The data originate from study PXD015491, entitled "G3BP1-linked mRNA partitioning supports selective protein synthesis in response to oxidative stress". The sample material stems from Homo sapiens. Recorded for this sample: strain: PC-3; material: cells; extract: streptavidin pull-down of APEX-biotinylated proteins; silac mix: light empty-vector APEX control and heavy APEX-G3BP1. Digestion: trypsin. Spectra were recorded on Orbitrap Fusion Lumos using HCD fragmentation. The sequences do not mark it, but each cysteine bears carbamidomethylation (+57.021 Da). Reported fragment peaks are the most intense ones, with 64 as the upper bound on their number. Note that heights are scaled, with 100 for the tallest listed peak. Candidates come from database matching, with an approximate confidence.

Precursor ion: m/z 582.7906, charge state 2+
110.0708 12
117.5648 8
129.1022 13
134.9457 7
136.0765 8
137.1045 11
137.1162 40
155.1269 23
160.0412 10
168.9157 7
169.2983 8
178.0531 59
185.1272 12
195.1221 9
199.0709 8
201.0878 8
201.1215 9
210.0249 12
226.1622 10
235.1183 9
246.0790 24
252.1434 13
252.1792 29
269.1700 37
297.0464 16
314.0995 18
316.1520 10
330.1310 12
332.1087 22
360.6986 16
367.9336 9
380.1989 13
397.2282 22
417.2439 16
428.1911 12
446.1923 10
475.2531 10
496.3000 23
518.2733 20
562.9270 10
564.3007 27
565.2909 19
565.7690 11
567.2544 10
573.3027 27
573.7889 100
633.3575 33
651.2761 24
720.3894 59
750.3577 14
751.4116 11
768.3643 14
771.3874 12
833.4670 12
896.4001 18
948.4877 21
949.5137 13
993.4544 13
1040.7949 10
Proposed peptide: ESDLSHVQNK(+8.01)
Estimated probability: 0.99
Molecular formula: C41[13C]6H77N13[15N]2O19; Theoretical neutral mass: 1163.5662 Da; Precursor mass error: +0.4 ppm; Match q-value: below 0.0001; Source protein: Heterogeneous nuclear ribonucleoprotein R (HNRNPR, O43390); Order not fixed by the main ion series: none
Identified fragments:
110.0708 12 H immonium
117.5648 8 ?
129.1022 13 ?
134.9457 7 ?
136.0765 8 ?
137.1045 11 ?
137.1162 40 y(1)-H2O
155.1269 23 y(1)
160.0412 10 ?
168.9157 7 ?
169.2983 8 ?
178.0531 59 ?
185.1272 12 ?
195.1221 9 ?
199.0709 8 b(2)-H2O
201.0878 8 ?
201.1215 9 int. LS
210.0249 12 ?
226.1622 10 ?
235.1183 9 ?
246.0790 24 ?
252.1434 13 y(2)-NH3
252.1792 29 ?
269.1700 37 y(2)
297.0464 16 ?
314.0995 18 b(3)-H2O
316.1520 10 int. SDL
330.1310 12 ?
332.1087 22 b(3)
360.6986 16 y(6)++
367.9336 9 ?
380.1989 13 y(3)-NH3
397.2282 22 y(3)
417.2439 16 y(7)++
428.1911 12 ?
446.1923 10 ?
475.2531 10 ?
496.3000 23 y(4)
518.2733 20 y(9)++
562.9270 10 ?
564.3007 27 ?
565.2909 19 ?
565.7690 11 ?
567.2544 10 ?
573.3027 27 ?
573.7889 100 prec-H2O++
633.3575 33 y(5)
651.2761 24 b(6)-H2O
720.3894 59 y(6)
750.3577 14 ?
751.4116 11 ?
768.3643 14 b(7)
771.3874 12 ?
833.4670 12 y(7)
896.4001 18 b(8)
948.4877 21 y(8)
949.5137 13 ?
993.4544 13 ?
1040.7949 10 ?